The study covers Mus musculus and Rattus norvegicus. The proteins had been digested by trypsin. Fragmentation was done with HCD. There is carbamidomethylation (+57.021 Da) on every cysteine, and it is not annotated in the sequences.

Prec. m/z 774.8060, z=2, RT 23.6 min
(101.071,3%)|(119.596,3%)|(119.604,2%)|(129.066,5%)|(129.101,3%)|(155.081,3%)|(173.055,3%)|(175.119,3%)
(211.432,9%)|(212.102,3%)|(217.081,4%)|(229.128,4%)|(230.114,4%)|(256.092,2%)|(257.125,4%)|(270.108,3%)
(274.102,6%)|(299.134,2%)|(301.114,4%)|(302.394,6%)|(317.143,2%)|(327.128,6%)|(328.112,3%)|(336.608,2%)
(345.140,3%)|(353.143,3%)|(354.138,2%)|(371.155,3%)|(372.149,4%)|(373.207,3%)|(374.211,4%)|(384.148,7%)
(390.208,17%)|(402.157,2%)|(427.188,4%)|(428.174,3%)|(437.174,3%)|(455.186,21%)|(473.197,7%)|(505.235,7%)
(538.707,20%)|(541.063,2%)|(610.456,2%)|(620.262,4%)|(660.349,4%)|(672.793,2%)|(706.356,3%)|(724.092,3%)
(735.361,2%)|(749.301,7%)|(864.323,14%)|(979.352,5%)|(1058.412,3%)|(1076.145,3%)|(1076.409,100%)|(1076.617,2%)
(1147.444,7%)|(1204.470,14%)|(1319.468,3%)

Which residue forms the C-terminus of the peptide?
Arginine (R).

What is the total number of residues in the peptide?
It has 16 residues.

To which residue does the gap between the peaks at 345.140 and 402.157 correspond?
That is a gap of 57.017, so it matches glycine (G) (residue mass 57.021).

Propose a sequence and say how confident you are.
GATDGAPDDEDDGASR
Posterior probability: 99%
Not ruled out: none in contention

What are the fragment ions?
m/z 101.071: a2
m/z 129.066: b2
m/z 173.055: int DG
m/z 175.119: y1
m/z 212.102: b3-18
m/z 217.081: int TD
m/z 230.114: b3
m/z 256.092: int TDG-18
m/z 274.102: int TDG
m/z 317.143: a4
m/z 327.128: b4-18
m/z 328.112: int PDD
m/z 345.140: b4
m/z 384.148: b5-18
m/z 390.208: y4
m/z 402.157: b5
m/z 455.186: b6-18
m/z 473.197: b6
m/z 505.235: y5
m/z 538.707: y10^2+
m/z 620.262: y6
m/z 749.301: y7
m/z 864.323: y8
m/z 979.352: y9
m/z 1058.412: y10-18
m/z 1076.409: y10
m/z 1147.444: y11
m/z 1204.470: y12

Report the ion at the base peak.
It is y10 at m/z 1076.409: the last 10 residues (PDDEDDGASR), charge 1+.

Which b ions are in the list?
b2, b3, b4, b5 and b6.

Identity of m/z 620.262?
The signal at m/z 620.262 corresponds to y6, namely the last 6 residues (DDGASR), charge 1+.

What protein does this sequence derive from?
Sodium/calcium exchanger 2 (Slc8a2, Q8K596, Mus musculus), residues 380 to 395 (other genes whose proteins hold it: 1).